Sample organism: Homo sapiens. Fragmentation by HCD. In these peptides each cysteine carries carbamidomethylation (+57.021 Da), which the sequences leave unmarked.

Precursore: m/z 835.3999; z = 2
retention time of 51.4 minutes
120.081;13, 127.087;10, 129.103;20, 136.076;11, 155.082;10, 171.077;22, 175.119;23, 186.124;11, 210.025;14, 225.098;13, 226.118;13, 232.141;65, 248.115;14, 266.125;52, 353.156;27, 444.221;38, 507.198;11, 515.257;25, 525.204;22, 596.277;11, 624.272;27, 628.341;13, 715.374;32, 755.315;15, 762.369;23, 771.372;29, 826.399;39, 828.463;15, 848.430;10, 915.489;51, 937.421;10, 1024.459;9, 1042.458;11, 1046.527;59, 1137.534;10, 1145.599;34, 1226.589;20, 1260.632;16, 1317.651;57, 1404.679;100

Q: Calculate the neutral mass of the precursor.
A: The neutral mass is 1668.785 Da, from (m/z − 1.00728) × 2.

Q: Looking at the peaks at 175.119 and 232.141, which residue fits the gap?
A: The spacing of 57.022 matches glycine (G), whose residue mass is 57.021.

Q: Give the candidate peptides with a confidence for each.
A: AGHSGDVMSLSLAPDGR (secure, 99%)

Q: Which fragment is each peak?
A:
1404.679,y14
232.141,y2
1046.527,y10
1317.651,y13
266.125,b3
915.489,y9
826.399,parent-H2O 2+
444.221,y4
1145.599,y11
715.374,y7
771.372,y15 2+
624.272,b7
353.156,b4
515.257,y5
175.119,y1
762.369,y15-H2O 2+
525.204,b6
1226.589,b13
1260.632,y12
828.463,y8
755.315,b8
248.115,b3-H2O
628.341,y6
225.098,HS internal
596.277,a7
507.198,b6-H2O
1042.458,b11
1137.534,b12-H2O
937.421,b10-H2O
1024.459,b11-H2O